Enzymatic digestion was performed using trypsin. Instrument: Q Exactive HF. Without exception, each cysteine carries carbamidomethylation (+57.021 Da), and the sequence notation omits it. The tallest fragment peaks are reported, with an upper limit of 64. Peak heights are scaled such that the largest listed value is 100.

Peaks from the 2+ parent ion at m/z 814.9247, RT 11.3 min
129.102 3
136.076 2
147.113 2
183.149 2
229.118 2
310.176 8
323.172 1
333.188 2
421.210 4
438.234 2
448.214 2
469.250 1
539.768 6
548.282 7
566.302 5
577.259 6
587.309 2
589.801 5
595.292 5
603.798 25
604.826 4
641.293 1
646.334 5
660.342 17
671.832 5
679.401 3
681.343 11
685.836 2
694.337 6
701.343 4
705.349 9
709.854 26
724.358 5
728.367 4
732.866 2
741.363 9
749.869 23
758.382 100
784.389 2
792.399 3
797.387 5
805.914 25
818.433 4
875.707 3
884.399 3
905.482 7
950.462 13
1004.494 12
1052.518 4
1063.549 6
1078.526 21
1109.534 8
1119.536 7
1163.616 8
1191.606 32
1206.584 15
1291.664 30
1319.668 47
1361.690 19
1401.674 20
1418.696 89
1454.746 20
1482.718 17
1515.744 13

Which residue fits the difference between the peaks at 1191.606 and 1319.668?
A difference of 128.062 is observed; it matches glutamine (Q), residue mass 128.059.

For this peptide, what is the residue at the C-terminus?
Lysine, symbol K.

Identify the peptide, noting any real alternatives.
LPGPASRPEGTQQYK - 0.99

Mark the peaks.
758.382 -> y14++ | 1418.696 -> y13 | 1319.668 -> b13 | 1191.606 -> b12 | 709.854 -> y13++ | 805.914 -> precursor-H2O++ | 749.869 -> y14-NH3++ | 1454.746 -> a14 | 1401.674 -> y13-NH3 | 1361.690 -> y12 | 660.342 -> b13++ | 1482.718 -> b14 | 950.462 -> y8 | 1515.744 -> y14 | 681.343 -> y12++ | 310.176 -> y2 | 1163.616 -> a12 | 548.282 -> y4-H2O | 905.482 -> b9 | 1063.549 -> b11 | 566.302 -> y4 | 724.358 -> y6 | 421.210 -> y3-NH3 | 701.343 -> y13-NH3++ | 679.401 -> b7 | 129.102 -> y1-H2O | 438.234 -> y3 | 147.113 -> y1 | 183.149 -> a2 | 732.866 -> b14-H2O++ | 587.309 -> b12-H2O++ | 136.076 -> imm. Y | 323.172 -> internal PGPA

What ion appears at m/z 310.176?
What appears at m/z 310.176 is y2, namely the last 2 residues (YK), charge 1+.